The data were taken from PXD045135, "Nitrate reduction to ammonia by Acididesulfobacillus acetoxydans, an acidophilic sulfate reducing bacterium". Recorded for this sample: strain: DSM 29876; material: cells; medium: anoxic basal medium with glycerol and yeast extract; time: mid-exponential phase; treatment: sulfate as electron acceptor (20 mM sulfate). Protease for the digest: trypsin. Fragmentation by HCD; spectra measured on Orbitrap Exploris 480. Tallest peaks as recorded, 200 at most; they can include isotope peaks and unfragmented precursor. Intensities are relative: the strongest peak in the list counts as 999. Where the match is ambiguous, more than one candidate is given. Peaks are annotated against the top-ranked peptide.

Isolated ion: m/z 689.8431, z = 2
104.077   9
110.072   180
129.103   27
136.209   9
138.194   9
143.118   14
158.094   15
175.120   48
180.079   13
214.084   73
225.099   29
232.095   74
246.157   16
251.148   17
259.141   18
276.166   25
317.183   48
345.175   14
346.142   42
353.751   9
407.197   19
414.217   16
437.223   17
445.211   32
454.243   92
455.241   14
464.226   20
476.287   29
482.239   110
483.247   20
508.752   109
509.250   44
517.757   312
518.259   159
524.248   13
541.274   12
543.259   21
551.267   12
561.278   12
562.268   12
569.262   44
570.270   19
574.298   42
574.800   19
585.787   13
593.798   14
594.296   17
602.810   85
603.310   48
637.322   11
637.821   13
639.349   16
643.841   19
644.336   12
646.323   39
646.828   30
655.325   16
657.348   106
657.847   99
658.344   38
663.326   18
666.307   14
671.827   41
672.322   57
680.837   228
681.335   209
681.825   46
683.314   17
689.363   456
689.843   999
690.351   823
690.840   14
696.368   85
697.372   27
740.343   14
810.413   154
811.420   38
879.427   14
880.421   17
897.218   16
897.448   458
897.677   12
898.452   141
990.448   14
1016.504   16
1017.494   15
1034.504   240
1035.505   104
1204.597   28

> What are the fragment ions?
175.120,y(1) +R
276.166,y(2) +T
476.287,y(4) +SL
639.349,y(5) +Y
696.368,y(6) +G
810.413,y(7) +N
897.448,y(8) +S
1034.504,y(9) +H
517.757,y(9)^2
574.298,y(10)^2 +L
1204.597,y(11) +G
602.810,y(11)^2
646.323,y(12)^2 +S
232.095,b(3) +SSG
345.175,b(4) +L
482.239,b(5) +H
569.262,b(6) +S
683.314,b(7) +N
740.343,b(8) +G
990.448,b(10) +YS
158.094,y(1)-17
259.141,y(2)-17
879.427,y(8)-18
880.421,y(8)-17
1016.504,y(9)-18
1017.494,y(9)-17
508.752,y(9)-18^2
593.798,y(11)-18^2
594.296,y(11)-17^2
637.322,y(12)-18^2
637.821,y(12)-17^2
214.084,b(3)-18
464.226,b(5)-18
551.267,b(6)-18
543.259,b(11)-18^2
317.183,a(4)
454.243,a(5)
541.274,a(6)
680.837,precursor-18^2
689.843,precursor^2
225.099,int HS
110.072,Imm-H
483.247,b(5) 13C
509.250,y(9)-18^2 13C
518.259,y(9)^2 13C
570.270,b(6) 13C
574.800,y(10)^2 13C
603.310,y(11)^2 13C
646.828,y(12)^2 13C
681.335,precursor-18^2 13C
690.351,precursor^2 13C
697.372,y(6) 13C
811.420,y(7) 13C
898.452,y(8) 13C
1035.505,y(9) 13C

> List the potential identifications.
SSGLHSNGYSLTR
Assignment confidence: 99%
Close rivals: n/a